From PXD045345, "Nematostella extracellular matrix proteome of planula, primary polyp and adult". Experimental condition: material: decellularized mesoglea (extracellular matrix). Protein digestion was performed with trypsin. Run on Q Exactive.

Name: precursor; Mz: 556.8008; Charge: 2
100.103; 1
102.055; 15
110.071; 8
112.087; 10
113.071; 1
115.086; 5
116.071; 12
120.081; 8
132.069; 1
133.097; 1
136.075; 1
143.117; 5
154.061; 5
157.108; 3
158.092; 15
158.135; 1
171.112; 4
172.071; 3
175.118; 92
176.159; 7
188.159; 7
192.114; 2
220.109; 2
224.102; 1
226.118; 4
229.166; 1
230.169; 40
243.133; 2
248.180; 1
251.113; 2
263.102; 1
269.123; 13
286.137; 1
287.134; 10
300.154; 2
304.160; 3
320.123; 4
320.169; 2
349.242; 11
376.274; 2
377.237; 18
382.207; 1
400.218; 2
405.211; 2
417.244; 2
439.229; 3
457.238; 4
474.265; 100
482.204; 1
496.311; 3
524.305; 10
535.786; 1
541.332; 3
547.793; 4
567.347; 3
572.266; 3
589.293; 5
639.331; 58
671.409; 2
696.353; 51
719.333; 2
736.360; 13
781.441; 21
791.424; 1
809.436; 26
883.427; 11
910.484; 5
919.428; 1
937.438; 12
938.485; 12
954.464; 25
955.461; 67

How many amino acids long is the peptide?
7 residues.

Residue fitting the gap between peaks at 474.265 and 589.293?
Measured gap 115.028 versus residue mass 115.027: a match to aspartate (D).

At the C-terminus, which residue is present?
Arginine (R)

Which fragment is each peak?
102.055,imm(E)
112.087,imm(R-NH3)
120.081,imm(F)
143.117,int(GL-CO)
157.108,y1-H2O
158.092,y1-NH3
171.112,int(GL)
175.118,y1
230.169,tag ion
243.133,int(LE)
263.102,int(FD)
286.137,int(DGL)
287.134,y2-NH3
300.154,int(GLE)
304.160,y2
320.123,int(FDG)
349.242,a1
377.237,b1
400.218,y3-NH3
417.244,y3
457.238,y4-NH3
474.265,y4
496.311,a2
524.305,b2
547.793,precursor-H2O++
572.266,y5-NH3
589.293,y5
639.331,b3
696.353,b4
719.333,y6-NH3
736.360,y6
781.441,a5
791.424,b5-H2O
809.436,b5
910.484,a6
938.485,b6

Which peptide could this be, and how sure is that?
[TMT6plex]-FFDGLER
Posterior probability: 0.99

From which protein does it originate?
Proline dehydrogenase (NEMVEDRAFT_v1g115782, A7SEU7), residues 231 to 237.

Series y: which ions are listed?
y1, y2, y3, y4, y5 and y6.